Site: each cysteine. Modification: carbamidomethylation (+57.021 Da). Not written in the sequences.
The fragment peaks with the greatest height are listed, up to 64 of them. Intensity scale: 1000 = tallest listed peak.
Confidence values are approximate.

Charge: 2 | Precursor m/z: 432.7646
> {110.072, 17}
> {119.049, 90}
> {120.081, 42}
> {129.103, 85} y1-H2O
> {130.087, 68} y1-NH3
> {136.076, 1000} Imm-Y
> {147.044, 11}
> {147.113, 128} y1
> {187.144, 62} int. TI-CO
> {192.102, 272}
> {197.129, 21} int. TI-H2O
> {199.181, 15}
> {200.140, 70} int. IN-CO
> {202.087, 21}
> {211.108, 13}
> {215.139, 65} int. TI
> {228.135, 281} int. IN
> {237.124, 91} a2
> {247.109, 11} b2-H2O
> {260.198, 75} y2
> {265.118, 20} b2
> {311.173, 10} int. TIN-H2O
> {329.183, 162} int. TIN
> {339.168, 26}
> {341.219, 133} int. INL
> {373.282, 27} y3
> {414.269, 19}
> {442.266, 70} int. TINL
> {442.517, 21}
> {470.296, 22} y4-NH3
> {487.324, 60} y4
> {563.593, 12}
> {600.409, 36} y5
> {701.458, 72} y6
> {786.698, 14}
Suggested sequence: YTINLIK - 0.99
Modifications: none
Elemental formula: C41H69N9O11
Calculated mass: 863.5117 Da
Intensity explained: 82%
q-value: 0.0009
Protein match: Lipoprotein (HMPREF9195_00934, A0AA87NRF3)
Location: 297-303
Precursor neutral mass: 863.515 Da
Residues the ladder does not order: none

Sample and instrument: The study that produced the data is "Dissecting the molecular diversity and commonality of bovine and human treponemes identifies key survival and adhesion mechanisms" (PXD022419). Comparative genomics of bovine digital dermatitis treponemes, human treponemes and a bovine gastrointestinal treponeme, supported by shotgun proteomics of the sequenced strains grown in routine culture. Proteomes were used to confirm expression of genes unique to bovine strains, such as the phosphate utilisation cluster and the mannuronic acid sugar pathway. Sample details: material: cell pellet. Cleavage enzyme: trypsin. The instrument used was Q Exactive.